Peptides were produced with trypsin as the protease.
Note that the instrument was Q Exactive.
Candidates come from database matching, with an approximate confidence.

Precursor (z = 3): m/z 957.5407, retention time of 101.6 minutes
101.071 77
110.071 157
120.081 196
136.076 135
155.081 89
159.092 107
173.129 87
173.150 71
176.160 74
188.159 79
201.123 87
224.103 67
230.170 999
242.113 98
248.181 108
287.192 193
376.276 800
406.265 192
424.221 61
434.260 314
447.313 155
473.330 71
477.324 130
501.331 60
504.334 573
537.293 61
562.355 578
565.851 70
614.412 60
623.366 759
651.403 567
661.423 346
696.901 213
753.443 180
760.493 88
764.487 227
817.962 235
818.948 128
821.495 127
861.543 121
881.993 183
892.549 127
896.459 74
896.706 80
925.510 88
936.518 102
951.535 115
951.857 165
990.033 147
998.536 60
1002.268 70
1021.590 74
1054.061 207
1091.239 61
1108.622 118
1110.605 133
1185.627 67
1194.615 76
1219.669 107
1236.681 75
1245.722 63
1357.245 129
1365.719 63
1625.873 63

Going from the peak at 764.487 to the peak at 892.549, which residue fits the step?
Measured gap 128.062 versus residue mass 128.059: a match to glutamine (Q).

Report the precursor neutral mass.
By the relation M = (m/z − 1.00728) × 3, M is 2869.600 Da.

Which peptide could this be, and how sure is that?
[+229.1629]-GFPIK[+229.1629]EDFLEQSEQLFGAK[+229.1629]
Estimated probability: 99%

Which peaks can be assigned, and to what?
101.07 is Q immonium | 120.08 is F immonium | 230.17 is intact tag | 287.19 is b(1) | 376.28 is y(1) | 406.27 is a(2) | 434.26 is b(2) | 447.31 is y(2) | 501.33 is b(5)++ | 504.33 is y(3) | 565.85 is b(6)++ | 623.37 is b(7)++ | 651.40 is y(4) | 696.90 is b(8)++ | 753.44 is b(9)++ | 764.49 is y(5) | 817.96 is b(10)++ | 881.99 is b(11)++ | 892.55 is y(6) | 925.51 is b(12)++ | 951.54 is p-H2O+++ | 951.86 is p-NH3+++ | 990.03 is b(13)++ | 1021.59 is y(7) | 1054.06 is b(14)++ | 1108.62 is y(8) | 1110.61 is b(15)++ | 1236.68 is y(9) | 1245.72 is b(7) | 1365.72 is y(10) | 1625.87 is y(12)